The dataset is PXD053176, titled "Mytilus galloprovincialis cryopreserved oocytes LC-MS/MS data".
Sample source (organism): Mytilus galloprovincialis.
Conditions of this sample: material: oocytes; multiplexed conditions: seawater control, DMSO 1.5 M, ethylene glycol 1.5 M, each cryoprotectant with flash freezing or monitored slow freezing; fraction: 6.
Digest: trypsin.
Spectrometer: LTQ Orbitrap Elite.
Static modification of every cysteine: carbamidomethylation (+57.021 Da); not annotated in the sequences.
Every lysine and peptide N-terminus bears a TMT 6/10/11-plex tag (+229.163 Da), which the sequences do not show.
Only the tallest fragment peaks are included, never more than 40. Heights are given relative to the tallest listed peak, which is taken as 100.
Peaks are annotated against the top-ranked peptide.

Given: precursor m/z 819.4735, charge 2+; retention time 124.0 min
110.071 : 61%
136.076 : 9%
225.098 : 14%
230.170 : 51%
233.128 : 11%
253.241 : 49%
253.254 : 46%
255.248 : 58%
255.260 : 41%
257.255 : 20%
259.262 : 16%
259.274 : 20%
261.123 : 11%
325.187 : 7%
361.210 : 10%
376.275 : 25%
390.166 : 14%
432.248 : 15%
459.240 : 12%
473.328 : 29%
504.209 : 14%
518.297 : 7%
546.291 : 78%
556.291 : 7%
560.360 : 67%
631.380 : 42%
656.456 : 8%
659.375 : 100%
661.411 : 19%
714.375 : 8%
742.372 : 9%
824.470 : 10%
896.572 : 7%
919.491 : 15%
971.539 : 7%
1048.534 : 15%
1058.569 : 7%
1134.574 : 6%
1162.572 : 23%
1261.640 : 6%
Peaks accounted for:
ion	m/z
intact tag	230.170
y2	473.328
y1	376.275
b7-H2O	1048.534
b2	459.240
b4	742.372
a4	714.375
b3	556.291
y6	896.572
Shortlist:
#1 DNPWPQVVPK	90%
Modified residues: only the fixed ones
Source protein: Large ribosomal subunit protein bL17m (MGAL_10B092953, A0A8B6DUV8)
Position in protein: 421-430
Taxon: Mytilus galloprovincialis
Measured neutral mass: 1636.932 Da
Order not shown by the fragments: D1-N2, P5-V8